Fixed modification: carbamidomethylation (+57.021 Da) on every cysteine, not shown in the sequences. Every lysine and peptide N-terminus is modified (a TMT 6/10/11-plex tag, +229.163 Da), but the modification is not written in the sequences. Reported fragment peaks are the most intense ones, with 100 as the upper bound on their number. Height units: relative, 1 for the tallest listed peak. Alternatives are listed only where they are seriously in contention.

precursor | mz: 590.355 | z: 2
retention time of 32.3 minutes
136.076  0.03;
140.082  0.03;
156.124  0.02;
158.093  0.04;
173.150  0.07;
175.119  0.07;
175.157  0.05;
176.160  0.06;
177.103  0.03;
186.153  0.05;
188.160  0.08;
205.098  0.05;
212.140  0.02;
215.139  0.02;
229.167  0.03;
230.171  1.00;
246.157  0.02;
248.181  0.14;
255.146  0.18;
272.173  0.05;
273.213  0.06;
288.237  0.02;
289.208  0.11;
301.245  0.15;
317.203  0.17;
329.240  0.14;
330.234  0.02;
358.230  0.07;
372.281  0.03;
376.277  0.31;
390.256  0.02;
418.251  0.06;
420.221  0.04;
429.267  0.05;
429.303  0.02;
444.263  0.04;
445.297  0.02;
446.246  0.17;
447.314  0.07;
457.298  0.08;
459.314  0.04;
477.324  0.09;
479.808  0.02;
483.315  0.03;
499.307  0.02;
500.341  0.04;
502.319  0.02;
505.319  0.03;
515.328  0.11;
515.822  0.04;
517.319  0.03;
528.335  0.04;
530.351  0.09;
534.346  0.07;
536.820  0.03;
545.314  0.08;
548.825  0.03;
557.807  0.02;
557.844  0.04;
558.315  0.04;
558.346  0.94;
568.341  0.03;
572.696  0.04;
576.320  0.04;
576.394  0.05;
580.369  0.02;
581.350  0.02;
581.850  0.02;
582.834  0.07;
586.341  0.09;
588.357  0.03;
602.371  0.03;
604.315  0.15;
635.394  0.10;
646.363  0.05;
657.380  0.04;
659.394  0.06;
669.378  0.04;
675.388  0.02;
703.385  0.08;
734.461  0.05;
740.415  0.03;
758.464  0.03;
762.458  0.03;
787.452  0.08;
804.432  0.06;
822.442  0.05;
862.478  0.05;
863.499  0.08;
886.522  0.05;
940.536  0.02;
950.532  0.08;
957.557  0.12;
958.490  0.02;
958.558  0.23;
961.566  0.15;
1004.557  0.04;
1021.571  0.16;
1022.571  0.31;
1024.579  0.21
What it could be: {"SEVTGTK": "98%"}
PTMs: only the fixed ones; Formula: C45[13C]8H92N10[15N]2O17; Bonds covered: 6 of 6; Protein match: WD repeat-containing protein 43 (Wdr43, Q6ZQL4); Protein's organism: Mus musculus
Peak identities: 230.171 cleaved tag; 289.208 a1; 317.203 b1; 376.277 y1; 418.251 a2; 446.246 b2; 459.314 y2-H2O; 477.324 y2; 517.319 a3; 534.346 y3; 545.314 b3; 581.350 prec-H2O++; 581.850 prec-H2O++ 13C; 635.394 y4; 646.363 b4; 675.388 a5; 703.385 b5; 734.461 y5; 804.432 b6; 863.499 y6

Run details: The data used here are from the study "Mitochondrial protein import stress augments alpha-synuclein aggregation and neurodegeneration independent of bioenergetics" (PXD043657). Source species: Mus musculus. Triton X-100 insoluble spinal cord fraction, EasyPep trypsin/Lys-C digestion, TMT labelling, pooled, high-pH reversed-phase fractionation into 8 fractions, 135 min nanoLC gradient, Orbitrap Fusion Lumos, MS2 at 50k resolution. Enzymatic digestion was performed using trypsin. Instrument | Orbitrap Fusion Lumos.